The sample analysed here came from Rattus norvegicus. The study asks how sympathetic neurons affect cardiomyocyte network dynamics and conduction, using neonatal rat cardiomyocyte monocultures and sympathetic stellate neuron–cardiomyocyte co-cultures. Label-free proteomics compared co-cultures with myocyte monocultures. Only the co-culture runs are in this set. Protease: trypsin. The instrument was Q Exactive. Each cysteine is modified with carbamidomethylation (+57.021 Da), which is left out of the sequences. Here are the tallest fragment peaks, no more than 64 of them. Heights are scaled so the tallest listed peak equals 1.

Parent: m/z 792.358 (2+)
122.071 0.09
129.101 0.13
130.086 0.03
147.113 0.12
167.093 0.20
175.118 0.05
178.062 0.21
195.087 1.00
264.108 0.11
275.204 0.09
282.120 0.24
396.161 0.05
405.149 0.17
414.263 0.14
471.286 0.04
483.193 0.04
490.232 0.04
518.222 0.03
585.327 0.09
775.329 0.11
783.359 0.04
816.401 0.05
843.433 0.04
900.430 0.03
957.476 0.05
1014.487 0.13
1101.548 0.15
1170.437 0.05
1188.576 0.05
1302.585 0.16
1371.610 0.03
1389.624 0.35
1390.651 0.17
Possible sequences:
  GHSGGSSGGGGGGSGGGPGIK (prob. 0.99)
Formula: C61H98N24O26 | Monoisotopic mass: 1582.7084 Da | Explained intensity: 76% | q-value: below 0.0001 | Observed mass: 1582.701 Da
Peak annotations: 147.113 = y1, 414.263 = y4, 471.286 = y5, 585.327 = y7, 843.433 = y11, 957.476 = y13, 1014.487 = y14, 1101.548 = y15, 1188.576 = y16, 1302.585 = y18, 1389.624 = y19, 195.087 = b2, 282.120 = b3, 396.161 = b5, 483.193 = b6, 1170.437 = b17, 129.101 = y1-H2O, 130.086 = y1-NH3, 1371.610 = y19-H2O, 264.108 = b3-H2O, 167.093 = a2, 783.359 = precursor-H2O²⁺